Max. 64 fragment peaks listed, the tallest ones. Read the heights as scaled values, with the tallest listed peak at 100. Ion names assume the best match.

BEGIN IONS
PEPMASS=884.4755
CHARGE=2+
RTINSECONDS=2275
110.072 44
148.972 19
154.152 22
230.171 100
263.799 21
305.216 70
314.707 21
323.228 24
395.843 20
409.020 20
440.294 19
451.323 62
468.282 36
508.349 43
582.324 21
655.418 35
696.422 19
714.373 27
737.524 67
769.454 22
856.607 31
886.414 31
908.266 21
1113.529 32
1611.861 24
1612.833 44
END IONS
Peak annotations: tag ion at 305.216 | y1 at 451.323 | y2 at 508.349 | b1 at 468.282 | y3 at 655.418 | b7 at 1113.529 | b5 at 886.414 | a3 at 714.373 | y4 at 769.454 | b2 at 582.324 | a1 at 440.294
Leading candidate: [+304.2071]-YNC[+57.0215]SGLNFGK[+304.2071] (0.99)
Calculated mass: 1766.9271 Da
Mass error: +5.3 ppm
Explained intensity: 45%
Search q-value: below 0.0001
Organism: Mus musculus
Measured neutral mass: 1766.936 Da

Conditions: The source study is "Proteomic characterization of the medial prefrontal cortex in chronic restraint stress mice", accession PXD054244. Origin (species): Mus musculus. Sample details: material: medial prefrontal cortex. Proteins were subjected to digestion with trypsin. Recorded on Orbitrap Fusion Lumos.